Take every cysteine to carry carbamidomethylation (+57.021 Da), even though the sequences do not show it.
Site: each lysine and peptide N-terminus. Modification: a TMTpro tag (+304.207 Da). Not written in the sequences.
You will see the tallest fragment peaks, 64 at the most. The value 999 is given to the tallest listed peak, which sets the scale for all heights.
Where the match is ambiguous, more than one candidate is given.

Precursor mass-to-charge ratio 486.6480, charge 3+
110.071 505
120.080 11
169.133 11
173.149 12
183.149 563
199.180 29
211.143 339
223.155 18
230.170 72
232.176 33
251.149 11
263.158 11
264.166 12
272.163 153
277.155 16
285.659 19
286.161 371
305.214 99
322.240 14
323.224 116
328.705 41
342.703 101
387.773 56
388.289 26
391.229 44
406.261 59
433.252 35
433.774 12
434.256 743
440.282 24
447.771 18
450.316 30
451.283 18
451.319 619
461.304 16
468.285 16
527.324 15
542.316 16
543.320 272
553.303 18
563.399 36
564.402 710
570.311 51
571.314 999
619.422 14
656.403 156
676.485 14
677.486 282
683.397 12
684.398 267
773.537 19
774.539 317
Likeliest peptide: Q(+0.98)HLPLIK
Reliability: firm
Mods: deamidation on Q1; Residues the ladder does not order: none
What each peak is: 451.319 = y(1) +K, 564.402 = y(2) +I, 677.486 = y(3) +L, 774.539 = y(4) +P, 387.773 = y(4)++, 434.256 = b(1) +Q(+0.98), 571.314 = b(2) +H, 286.161 = b(2)++, 684.398 = b(3) +L, 342.703 = b(3)++, 391.229 = b(4)++ +P, 447.771 = b(5)++ +L, 553.303 = b(2)-H2O, 277.155 = b(2)-H2O++, 406.261 = a(1), 543.320 = a(2), 656.403 = a(3), 183.149 = internal LP-CO, 211.143 = internal LP, 223.155 = internal HL-CO, 251.149 = internal HL, 110.071 = imm. H, 305.214 = tag ion

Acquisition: Sample source (organism): Homo sapiens. The protease used was trypsin. Peptides were fragmented with HCD and the spectra were recorded on Orbitrap Exploris 480.